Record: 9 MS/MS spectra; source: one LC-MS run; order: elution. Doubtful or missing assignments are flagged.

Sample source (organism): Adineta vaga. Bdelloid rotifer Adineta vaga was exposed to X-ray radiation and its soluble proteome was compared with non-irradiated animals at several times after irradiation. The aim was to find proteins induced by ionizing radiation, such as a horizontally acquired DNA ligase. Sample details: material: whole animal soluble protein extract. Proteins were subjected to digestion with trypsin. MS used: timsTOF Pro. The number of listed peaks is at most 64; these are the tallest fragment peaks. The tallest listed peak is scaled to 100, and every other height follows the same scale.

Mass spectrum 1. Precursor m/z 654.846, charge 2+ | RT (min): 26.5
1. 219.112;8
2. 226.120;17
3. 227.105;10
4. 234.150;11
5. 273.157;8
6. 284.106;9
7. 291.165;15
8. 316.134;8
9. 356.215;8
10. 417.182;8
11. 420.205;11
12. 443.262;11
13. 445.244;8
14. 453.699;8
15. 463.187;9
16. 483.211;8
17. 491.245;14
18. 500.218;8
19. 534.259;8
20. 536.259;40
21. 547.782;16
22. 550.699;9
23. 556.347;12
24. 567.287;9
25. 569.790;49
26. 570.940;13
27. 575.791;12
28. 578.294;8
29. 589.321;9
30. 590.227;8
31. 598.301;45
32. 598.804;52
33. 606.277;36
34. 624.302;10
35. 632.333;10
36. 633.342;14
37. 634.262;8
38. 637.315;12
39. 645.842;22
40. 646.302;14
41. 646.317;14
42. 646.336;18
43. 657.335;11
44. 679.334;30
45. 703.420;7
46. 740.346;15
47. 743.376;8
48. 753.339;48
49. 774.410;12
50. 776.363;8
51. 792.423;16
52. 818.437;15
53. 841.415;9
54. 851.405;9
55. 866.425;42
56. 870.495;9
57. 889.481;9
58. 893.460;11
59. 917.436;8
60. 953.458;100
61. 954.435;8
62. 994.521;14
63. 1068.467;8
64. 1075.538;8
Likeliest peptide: IGK(+57.02)SLFDAEGSK (0.75)
Measured neutral mass: 1307.677 Da
Fragment annotation:
- y3-H2O, 273.157
- y3, 291.165
- y4, 420.205
- b4, 443.262
- b8^2+, 445.244
- y5, 491.245
- b5, 556.347
- y10^2+, 569.790
- y11^2+, 598.301
- y11^2+ M+1, 598.804
- y6, 606.277
- precursor-H2O^2+, 645.842
- precursor-NH3^2+, 646.336
- b6, 703.420
- y7, 753.339
- b7, 818.437
- y8, 866.425
- b8, 889.481
- y9, 953.458
- b10, 1075.538

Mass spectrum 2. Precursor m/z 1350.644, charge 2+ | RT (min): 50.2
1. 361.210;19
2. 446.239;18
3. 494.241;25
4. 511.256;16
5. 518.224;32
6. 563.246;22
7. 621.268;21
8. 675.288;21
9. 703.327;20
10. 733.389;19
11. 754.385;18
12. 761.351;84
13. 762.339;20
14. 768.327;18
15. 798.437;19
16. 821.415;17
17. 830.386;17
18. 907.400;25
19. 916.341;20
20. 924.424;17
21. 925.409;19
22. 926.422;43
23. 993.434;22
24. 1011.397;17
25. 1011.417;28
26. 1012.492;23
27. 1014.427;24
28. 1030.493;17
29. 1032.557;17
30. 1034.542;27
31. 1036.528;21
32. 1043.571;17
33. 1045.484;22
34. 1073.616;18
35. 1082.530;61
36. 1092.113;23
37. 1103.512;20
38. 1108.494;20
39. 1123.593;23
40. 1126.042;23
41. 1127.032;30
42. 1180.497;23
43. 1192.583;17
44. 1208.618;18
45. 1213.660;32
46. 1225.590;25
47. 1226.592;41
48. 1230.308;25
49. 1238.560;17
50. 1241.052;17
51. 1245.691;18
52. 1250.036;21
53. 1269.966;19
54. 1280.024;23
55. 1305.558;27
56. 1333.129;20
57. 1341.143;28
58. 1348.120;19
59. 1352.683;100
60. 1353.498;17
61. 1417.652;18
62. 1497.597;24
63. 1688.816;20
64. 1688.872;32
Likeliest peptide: YSPTSPQYSPQSPASSTISSSISSPR with an M+1 precursor (0.90)
Modified residues: none | Molecular formula: C115H179N31O44 | Intensity explained: 30% | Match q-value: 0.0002 | Measured neutral mass: 2699.273 Da (M+1 peak)
Fragment annotation:
- y4, 446.239
- int. PTSPQ, 511.256
- b5-H2O, 518.224
- y7, 733.389
- b7, 761.351
- b8-NH3, 907.400
- b8, 924.424
- b9-H2O, 993.434
- y10, 1034.542
- y21^2+, 1082.530
- b10, 1108.494
- y22^2+, 1126.042
- y12, 1208.618
- b12-H2O, 1305.558
- precursor-H2O^2+, 1341.143
- y17, 1688.872

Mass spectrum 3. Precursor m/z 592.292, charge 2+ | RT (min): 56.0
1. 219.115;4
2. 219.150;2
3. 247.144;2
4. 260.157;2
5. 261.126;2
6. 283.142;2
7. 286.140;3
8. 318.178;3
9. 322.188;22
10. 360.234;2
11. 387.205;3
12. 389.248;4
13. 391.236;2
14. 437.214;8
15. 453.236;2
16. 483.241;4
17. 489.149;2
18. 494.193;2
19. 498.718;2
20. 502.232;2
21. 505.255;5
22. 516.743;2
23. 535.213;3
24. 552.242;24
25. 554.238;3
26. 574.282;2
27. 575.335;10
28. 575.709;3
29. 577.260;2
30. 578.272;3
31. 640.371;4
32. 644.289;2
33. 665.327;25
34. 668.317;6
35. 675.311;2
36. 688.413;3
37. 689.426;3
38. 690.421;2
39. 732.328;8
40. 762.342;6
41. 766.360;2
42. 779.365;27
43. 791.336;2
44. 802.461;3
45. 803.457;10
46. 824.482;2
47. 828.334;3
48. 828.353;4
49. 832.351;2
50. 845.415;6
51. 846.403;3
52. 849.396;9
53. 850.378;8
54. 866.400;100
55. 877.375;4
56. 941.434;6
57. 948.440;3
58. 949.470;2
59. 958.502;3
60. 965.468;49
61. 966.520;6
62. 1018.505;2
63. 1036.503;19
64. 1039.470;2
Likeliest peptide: FAVSNAE(+14.02)EFR (0.45); or FAVSNAEE(+14.02)FR (0.45)
Measured neutral mass: 1182.569 Da
Fragment annotation (best match):
- b2, 219.115
- b3, 318.178
- y2, 322.188
- b4-H2O, 387.205
- y8^2+, 483.241
- b5-NH3, 502.232
- y4-NH3, 577.260
- y5, 665.327
- y6-NH3, 762.342
- y6, 779.365
- y7, 866.400
- y8-NH3, 948.440
- y8, 965.468
- y9-H2O, 1018.505
- y9, 1036.503

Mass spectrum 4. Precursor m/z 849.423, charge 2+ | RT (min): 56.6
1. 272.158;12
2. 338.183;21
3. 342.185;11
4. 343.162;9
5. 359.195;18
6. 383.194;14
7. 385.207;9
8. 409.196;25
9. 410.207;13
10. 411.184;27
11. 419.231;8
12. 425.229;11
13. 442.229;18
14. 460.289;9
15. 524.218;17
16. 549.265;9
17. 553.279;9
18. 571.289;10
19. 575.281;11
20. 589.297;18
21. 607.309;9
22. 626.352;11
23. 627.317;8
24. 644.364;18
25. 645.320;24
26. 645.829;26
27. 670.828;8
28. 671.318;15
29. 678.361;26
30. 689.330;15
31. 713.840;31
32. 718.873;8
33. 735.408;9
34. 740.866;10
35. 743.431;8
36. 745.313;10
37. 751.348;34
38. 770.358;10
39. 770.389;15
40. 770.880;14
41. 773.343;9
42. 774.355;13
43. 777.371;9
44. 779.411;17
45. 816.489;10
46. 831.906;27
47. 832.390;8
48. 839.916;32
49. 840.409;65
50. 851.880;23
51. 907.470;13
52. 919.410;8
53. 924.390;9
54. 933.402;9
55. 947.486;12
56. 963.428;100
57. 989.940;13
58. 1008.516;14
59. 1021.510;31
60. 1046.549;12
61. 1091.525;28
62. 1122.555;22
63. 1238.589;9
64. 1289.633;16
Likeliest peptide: SAISTFKPDVQDMMK (0.99)
Modified residues: none | Molecular formula: C73H120N18O24S2 | Intensity explained: 44% | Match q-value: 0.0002 | Measured neutral mass: 1696.831 Da | Termini: one end was not made by the enzyme
Fragment annotation:
- b3, 272.158
- int. DVQ, 343.162
- b4, 359.195
- y3, 409.196
- b5-H2O, 442.229
- y4, 524.218
- b6-H2O, 589.297
- b6, 607.309
- b12^2+, 645.320
- y12^2+, 713.840
- b7, 735.408
- y6, 751.348
- y13^2+, 770.389
- precursor-H2O^2+, 840.409
- b9, 947.486
- y8, 963.428
- b10, 1046.549
- y9, 1091.525
- y10, 1238.589
- b12, 1289.633

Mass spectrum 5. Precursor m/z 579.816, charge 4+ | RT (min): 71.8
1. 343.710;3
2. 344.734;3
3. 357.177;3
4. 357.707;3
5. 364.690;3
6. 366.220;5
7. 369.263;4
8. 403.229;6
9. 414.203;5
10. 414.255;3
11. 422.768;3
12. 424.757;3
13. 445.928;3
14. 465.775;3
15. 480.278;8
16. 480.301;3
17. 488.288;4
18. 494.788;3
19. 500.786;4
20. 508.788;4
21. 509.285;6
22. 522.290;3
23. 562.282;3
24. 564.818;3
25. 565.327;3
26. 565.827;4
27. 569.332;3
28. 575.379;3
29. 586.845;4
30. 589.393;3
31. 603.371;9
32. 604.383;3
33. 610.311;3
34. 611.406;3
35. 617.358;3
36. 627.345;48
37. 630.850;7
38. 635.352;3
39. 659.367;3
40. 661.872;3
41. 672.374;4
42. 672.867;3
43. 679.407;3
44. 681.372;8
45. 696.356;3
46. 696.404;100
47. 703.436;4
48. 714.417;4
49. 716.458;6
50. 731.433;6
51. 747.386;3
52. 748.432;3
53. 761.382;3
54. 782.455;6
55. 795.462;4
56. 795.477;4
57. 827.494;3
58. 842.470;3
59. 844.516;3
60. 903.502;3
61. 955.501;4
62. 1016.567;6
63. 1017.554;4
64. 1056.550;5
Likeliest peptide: no confident match
Measured neutral mass: 2315.235 Da

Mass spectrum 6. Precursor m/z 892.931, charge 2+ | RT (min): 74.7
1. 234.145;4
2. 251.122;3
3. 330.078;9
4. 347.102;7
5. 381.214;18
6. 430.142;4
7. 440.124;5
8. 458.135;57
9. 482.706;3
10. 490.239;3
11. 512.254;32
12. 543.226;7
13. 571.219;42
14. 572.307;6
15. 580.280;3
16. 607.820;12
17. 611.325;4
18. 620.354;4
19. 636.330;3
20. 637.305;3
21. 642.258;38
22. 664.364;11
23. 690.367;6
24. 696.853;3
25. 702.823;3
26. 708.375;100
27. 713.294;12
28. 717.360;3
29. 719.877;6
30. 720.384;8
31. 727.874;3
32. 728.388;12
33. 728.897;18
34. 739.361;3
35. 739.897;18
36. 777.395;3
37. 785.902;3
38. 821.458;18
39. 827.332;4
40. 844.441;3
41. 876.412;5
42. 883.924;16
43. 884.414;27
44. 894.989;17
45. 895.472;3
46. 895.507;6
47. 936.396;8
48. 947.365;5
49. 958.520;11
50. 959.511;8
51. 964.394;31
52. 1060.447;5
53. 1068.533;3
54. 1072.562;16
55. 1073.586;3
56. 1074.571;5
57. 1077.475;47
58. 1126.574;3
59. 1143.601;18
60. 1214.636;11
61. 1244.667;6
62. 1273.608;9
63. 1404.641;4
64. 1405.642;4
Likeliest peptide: C(+39.99)ADQLAANHIPVMFSK (0.75)
Measured neutral mass: 1783.847 Da
Fragment annotation:
- y2, 234.145
- b3, 330.078
- y3, 381.214
- a4, 430.142
- b4-H2O, 440.124
- b4, 458.135
- b9^2+, 482.706
- y4, 512.254
- a5, 543.226
- b5, 571.219
- y10^2+, 572.307
- y11^2+, 607.820
- y5, 611.325
- b12^2+, 637.305
- b6, 642.258
- y12^2+, 664.364
- y6-H2O, 690.367
- b13^2+, 702.823
- y6, 708.375
- b7, 713.294
- y13-NH3^2+, 719.877
- y13-NH3^2+ M+1, 720.384
- y13^2+, 728.388
- y14-NH3^2+, 777.395
- y14^2+, 785.902
- y7, 821.458
- b8, 827.332
- precursor-H2O^2+, 883.924
- precursor-NH3^2+, 884.414
- a9, 936.396
- b9-NH3, 947.365
- y8, 958.520
- b9, 964.394
- b10-NH3, 1060.447
- y9, 1072.562
- b10, 1077.475
- y10-NH3, 1126.574
- y10, 1143.601
- y11, 1214.636
- b12, 1273.608
- b13, 1404.641
- b13 M+1, 1405.642

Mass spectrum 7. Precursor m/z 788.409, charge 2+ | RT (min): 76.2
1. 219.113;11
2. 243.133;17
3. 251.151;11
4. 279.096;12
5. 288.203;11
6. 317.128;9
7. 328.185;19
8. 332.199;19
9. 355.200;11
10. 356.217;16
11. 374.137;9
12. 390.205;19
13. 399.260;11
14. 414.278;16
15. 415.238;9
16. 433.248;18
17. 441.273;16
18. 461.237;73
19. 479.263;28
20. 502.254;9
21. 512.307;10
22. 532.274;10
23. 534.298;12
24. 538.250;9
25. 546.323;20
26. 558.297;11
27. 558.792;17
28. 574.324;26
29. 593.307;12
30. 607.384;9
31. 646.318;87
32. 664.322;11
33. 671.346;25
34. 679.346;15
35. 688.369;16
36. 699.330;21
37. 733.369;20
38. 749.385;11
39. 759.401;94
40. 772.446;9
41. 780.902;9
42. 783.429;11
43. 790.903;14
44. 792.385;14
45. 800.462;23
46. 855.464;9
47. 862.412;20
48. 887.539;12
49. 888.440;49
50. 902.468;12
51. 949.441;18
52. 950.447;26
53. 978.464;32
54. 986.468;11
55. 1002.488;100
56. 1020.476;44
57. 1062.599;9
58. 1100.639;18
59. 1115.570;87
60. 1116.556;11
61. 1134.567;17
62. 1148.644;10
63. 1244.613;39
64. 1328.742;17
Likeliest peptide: no peptide assigned
Measured neutral mass: 1574.803 Da

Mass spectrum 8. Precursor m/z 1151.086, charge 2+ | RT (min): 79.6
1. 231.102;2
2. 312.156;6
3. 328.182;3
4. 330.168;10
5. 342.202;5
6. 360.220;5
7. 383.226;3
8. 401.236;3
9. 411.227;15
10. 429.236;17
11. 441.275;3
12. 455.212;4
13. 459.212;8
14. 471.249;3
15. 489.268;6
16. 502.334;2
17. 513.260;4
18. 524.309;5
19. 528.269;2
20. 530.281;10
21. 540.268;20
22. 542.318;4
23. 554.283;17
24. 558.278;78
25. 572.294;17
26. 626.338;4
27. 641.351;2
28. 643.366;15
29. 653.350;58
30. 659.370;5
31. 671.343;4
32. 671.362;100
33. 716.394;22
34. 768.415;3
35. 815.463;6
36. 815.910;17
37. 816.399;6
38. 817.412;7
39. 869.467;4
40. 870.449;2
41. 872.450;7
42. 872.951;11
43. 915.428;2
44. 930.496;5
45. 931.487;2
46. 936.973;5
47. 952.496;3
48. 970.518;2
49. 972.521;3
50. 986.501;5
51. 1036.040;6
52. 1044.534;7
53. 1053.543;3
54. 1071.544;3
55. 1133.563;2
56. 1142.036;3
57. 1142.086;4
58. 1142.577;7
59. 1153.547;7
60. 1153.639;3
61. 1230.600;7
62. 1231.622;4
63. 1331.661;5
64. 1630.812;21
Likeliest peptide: ETVVE(+14.02)VPTTTWNDVGGLENVK (0.80)
Measured neutral mass: 2300.157 Da
Fragment annotation:
- b3-H2O, 312.156
- b3, 330.168
- int. VVE(+14.02), 342.202
- y3, 360.220
- b4-H2O, 411.227
- b4, 429.236
- int. VVE(+14.02)V, 441.275
- y4, 489.268
- b5-H2O, 554.283
- b5, 572.294
- a6, 643.366
- b6-H2O, 653.350
- y6, 659.370
- b6, 671.362
- y7, 716.394
- b7, 768.415
- y8, 815.463
- y15^2+, 815.910
- b8, 869.467
- y9, 930.496
- y17^2+, 936.973
- b9-H2O, 952.496
- b9, 970.518
- y18^2+, 986.501
- y19^2+, 1036.040
- y10, 1044.534
- b10-H2O, 1053.543
- precursor-H2O^2+, 1142.086
- precursor-NH3^2+, 1142.577
- y12, 1331.661
- y15, 1630.812

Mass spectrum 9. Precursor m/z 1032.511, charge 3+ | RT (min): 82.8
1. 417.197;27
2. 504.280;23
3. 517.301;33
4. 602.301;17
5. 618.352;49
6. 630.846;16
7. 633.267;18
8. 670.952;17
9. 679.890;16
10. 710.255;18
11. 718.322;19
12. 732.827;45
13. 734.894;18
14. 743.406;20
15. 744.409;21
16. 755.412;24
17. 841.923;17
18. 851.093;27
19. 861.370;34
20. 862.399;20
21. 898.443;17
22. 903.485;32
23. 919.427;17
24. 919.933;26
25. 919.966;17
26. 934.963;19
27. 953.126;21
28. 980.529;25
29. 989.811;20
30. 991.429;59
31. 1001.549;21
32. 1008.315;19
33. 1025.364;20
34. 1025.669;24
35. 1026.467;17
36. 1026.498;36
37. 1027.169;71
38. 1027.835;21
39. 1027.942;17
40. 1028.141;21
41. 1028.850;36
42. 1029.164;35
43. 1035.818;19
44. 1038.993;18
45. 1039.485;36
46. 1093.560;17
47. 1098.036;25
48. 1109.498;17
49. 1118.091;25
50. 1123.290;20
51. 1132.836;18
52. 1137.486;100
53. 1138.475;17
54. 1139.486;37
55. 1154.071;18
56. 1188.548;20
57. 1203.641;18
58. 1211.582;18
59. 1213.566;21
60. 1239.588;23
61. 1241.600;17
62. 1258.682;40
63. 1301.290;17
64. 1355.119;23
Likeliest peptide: RMETDIDEFPQTFQVGSIVFHTE(+14.02)NLK (0.35)
Measured neutral mass: 3094.511 Da
Fragment annotation:
- b3, 417.197
- y4, 517.301
- y5, 618.352
- b5, 633.267
- y13-NH3^2+, 734.894
- y13^2+, 743.406
- y6, 755.412
- b7, 861.370
- b15^2+, 919.427
- b15^2+ M+1, 919.933
- y8, 1001.549
- precursor-H2O^3+, 1026.498
- b18-H2O^2+, 1038.993
- b18-NH3^2+, 1039.485
- a9, 1109.498
- y19^2+, 1118.091
- b9, 1137.486
- b21^2+, 1239.588
- y11, 1258.682